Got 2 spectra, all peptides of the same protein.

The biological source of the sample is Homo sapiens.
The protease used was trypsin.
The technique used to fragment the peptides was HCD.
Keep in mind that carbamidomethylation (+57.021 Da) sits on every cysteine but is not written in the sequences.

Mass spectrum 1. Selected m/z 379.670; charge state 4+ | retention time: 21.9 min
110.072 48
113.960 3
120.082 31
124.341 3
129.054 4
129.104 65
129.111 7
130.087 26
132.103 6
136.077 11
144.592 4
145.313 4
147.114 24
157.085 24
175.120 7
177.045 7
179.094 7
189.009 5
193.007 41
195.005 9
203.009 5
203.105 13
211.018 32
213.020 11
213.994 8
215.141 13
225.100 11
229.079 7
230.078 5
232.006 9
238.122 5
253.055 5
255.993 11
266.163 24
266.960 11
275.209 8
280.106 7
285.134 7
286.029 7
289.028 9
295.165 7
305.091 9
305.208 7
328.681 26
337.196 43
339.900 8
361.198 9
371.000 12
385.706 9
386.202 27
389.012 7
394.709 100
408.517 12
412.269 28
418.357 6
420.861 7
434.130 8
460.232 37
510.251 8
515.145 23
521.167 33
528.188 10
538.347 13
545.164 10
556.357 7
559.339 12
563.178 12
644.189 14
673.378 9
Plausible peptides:
* NSHEEMDNFHKK (probable)
Annotated peaks: 147.114 -> y1+; 275.209 -> y2+; 412.269 -> y3+; 559.339 -> y4+; 673.378 -> y5+; 337.196 -> y5++; 394.709 -> y6++; 460.232 -> y7++; 129.104 -> y1-H2O+; 130.087 -> y1-NH3+; 328.681 -> y5-NH3++; 385.706 -> y6-H2O++; 110.072 -> immonium H; 120.082 -> immonium F

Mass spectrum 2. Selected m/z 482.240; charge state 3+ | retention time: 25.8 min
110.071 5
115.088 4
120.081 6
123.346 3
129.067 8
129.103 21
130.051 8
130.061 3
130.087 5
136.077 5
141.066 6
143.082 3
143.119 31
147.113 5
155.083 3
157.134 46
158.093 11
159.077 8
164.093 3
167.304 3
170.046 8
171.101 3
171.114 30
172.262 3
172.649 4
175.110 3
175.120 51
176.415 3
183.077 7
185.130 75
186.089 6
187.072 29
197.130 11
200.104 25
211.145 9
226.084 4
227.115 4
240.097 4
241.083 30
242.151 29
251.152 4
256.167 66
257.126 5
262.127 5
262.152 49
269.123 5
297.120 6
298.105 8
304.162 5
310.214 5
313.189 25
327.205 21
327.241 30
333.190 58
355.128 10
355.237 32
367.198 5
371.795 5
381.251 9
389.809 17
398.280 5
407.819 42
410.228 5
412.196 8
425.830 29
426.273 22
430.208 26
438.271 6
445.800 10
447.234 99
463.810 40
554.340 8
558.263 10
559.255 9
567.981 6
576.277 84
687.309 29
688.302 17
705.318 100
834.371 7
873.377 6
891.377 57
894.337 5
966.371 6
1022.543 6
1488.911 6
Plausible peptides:
* LAAVAQGEEENASR (confident)
Annotated peaks: 175.120 -> y1+; 262.152 -> y2+; 333.190 -> y3+; 447.234 -> y4+; 576.277 -> y5+; 705.318 -> y6+; 834.371 -> y7+; 891.377 -> y8+; 185.130 -> b2+; 256.167 -> b3+; 355.237 -> b4+; 426.273 -> b5+; 554.340 -> b6+; 158.093 -> y1-NH3+; 430.208 -> y4-NH3+; 558.263 -> y5-H2O+; 559.255 -> y5-NH3+; 687.309 -> y6-H2O+; 688.302 -> y6-NH3+; 873.377 -> y8-H2O+; 157.134 -> a2+; 327.241 -> a4+; 398.280 -> a5+; 115.088 -> int. AA-CO; 141.066 -> int. AS-H2O; 143.082 -> int. AA; 143.119 -> int. AV-CO; 159.077 -> int. AS; 171.114 -> int. AV; 186.089 -> int. QG; 187.072 -> int. GE; 200.104 -> int. AQ; 242.151 -> int. AAV; 257.126 -> int. AQG; 313.189 -> int. AAVA

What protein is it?
GRIP and coiled-coil domain-containing protein 2 (GCC2, Q8IWJ2).